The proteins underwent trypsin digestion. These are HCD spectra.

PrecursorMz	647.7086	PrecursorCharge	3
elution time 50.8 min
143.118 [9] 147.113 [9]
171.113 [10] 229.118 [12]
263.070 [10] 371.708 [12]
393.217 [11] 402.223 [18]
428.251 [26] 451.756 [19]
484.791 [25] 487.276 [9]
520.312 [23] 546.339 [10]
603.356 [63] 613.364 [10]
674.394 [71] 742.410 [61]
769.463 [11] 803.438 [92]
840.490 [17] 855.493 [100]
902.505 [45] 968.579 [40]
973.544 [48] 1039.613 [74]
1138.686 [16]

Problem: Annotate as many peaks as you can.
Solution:
int(AV-CO)	143.118
y1+	147.113
int(AV)	171.113
int(VE)	229.118
b6++	371.708
y8-H2O++	393.217
y8++	402.223
b7++	428.251
y9++	451.756
b8++	484.791
y10++	487.276
b9++	520.312
y5+	546.339
y6+	603.356
b5+	613.364
y7+	674.394
b6+	742.410
y8+	803.438
b7+	855.493
y9+	902.505
b8+	968.579
y10+	973.544
b9+	1039.613
b10+	1138.686

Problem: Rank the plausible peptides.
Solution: RLTLEELLAVEAGATRAK - 0.99

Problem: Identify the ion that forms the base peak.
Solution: m/z 855.493 corresponds to b7+, i.e. the first 7 residues (RLTLEEL), charge 1+.

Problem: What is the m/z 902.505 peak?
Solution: mz=902.505; ion=y9+; description=the last 9 residues (VEAGATRAK), charge 1+

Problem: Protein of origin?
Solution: U8 snoRNA-decapping enzyme (NUDT16, Q96DE0), residues 114 to 131.

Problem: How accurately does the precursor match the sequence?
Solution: Calculated m/z: 647.7091; error: -0.8 ppm.